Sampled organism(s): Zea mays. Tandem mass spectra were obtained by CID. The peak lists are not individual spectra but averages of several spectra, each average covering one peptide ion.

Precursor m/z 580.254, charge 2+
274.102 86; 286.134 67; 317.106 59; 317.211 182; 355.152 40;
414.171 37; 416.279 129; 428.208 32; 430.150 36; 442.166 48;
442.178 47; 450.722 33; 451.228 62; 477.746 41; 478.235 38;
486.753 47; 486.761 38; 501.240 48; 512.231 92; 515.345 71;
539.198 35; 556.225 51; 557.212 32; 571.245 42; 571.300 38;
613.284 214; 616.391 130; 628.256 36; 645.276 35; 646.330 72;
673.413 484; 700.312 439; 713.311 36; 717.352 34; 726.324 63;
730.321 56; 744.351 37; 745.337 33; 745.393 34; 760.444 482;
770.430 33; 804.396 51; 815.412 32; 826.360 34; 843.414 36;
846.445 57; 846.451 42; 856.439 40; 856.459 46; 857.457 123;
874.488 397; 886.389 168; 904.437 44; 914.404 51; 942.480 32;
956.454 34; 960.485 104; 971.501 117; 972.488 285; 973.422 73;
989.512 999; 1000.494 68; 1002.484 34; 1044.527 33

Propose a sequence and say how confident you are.
DASWSTYSSR
Est. probability: 99%
Could also be: -

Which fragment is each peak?
y6 700.312
y5 613.284
y7 886.389
y4 512.231
b3 274.102
y8 973.422
b4-H2O 442.166
parent-H2O(2+) 571.245